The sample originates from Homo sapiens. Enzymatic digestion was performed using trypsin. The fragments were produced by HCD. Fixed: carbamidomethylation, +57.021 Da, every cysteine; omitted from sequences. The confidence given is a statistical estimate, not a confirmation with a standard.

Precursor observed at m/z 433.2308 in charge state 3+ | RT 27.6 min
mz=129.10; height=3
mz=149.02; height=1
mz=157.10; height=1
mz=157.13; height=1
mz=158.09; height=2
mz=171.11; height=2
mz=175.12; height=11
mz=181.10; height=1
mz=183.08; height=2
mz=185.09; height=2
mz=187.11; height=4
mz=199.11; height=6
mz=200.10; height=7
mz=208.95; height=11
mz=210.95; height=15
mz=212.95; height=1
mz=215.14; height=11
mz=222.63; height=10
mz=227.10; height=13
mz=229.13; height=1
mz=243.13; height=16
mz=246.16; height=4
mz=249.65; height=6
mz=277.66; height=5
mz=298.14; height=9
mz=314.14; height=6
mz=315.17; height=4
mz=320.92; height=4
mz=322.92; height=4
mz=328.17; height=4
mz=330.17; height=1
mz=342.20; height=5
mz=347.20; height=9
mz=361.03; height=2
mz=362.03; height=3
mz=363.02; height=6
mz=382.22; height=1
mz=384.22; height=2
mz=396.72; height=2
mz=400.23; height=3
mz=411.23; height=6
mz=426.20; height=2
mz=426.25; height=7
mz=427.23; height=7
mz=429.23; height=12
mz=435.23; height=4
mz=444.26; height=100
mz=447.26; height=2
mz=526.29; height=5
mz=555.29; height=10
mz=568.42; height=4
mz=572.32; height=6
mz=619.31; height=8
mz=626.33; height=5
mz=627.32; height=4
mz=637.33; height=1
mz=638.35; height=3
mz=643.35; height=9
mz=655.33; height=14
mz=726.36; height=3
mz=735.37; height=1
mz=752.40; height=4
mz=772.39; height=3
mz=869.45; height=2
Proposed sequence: LEVSPEAQPTAR
Estimated confidence: 99%
Next best: none in contention
Modifications: none
Precursor mass error: +2.5 ppm
Intensity explained: 76%
Protein match: Rab11 family-interacting protein 1 (RAB11FIP1, Q6WKZ4)
Residues: 542-553
Annotated peaks: int. SP-CO 157.10 | y1-NH3 158.09 | int. PT-CO 171.11 | y1 175.12 | int. PT-H2O 181.10 | int. SP 185.09 | int. VS 187.11 | int. PT 199.11 | int. AQ 200.10 | a2 215.14 | y4^2 222.63 | int. PE 227.10 | y2-NH3 229.13 | b2 243.13 | y2 246.16 | y5-H2O^2 277.66 | int. PEA 298.14 | int. SPE 314.14 | y3-NH3 330.17 | b3 342.20 | y3 347.20 | b4-H2O 411.23 | int. PEAQ 426.20 | y4-H2O 426.25 | parent-H2O^3 427.23 | b4 429.23 | y8^2 435.23 | y4 444.26 | b5 526.29 | y5-NH3 555.29 | y5 572.32 | y6-NH3 626.33 | b6-H2O 637.33 | y6 643.35 | b6 655.33 | b7 726.36 | y7 772.39 | y8 869.45